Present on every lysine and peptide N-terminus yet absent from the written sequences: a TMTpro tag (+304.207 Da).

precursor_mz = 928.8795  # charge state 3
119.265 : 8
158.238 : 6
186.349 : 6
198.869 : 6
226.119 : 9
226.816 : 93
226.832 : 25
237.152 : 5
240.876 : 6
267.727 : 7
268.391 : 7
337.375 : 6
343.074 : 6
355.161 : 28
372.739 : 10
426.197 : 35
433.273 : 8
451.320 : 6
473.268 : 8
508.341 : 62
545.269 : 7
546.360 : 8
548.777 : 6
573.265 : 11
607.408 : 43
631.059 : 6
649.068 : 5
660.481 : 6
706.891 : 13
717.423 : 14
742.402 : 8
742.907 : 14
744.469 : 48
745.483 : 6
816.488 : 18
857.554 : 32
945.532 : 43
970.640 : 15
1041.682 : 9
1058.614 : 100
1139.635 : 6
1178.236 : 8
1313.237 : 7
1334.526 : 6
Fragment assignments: y1 451.32, y2 508.34, y3 607.41, y4 744.47, y4^2 372.74, y5 857.55, y6 970.64, y7 1041.68, b1 433.27, b2 546.36, b4 717.42, b5 816.49, b6 945.53, b7 1058.61, PQ internal 226.12, PQE internal 355.16, PQEA internal 426.20, PQEAF internal 573.27
Best match: QIGNVELPQEAFLAILHVGK (0.99)
Mods: only the fixed ones | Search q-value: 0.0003

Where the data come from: Proteins were cut into peptides with trypsin. Instrument used: Orbitrap Fusion Lumos.